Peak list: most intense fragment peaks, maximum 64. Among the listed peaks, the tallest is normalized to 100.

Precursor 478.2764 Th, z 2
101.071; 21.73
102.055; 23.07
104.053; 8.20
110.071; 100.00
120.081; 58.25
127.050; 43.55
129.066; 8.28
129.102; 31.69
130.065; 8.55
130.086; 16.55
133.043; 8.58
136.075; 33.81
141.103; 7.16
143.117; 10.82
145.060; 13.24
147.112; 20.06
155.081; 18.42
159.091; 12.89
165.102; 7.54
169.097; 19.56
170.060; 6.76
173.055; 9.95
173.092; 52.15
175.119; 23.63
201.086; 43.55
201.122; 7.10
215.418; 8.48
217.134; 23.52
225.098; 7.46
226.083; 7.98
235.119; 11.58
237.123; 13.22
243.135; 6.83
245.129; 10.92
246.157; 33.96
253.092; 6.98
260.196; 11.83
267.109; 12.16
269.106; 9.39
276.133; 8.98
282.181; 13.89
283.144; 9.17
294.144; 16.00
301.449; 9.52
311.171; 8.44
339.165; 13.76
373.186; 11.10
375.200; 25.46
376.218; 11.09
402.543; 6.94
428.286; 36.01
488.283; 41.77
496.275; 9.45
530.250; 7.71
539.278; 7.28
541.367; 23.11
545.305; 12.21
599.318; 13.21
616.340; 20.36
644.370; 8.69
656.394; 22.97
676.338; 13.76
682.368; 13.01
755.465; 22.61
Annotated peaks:
y1	147.112
y2	260.196
y4	428.286
y5	541.367
y6	656.394
y7	755.465
b2	201.086
y1-H2O	129.102
y1-NH3	130.086
a2	173.092
internal LPA	282.181
immonium E	102.055
Best hit: AEVDLPAIK, secure
Mods: none
Elemental formula: C43H74N10O14
Theoretical neutral mass: 954.5386 Da
Mass error: -0.4 ppm
Cleavages seen: 6 of 8
Order not fixed by the main ion series: A1-E2, P6-A7

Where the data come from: In terms of species, the sample is from Sus scrofa domesticus. Proteolysis: trypsin. The instrument in this experiment was Q Exactive HF; ions were fragmented by HCD.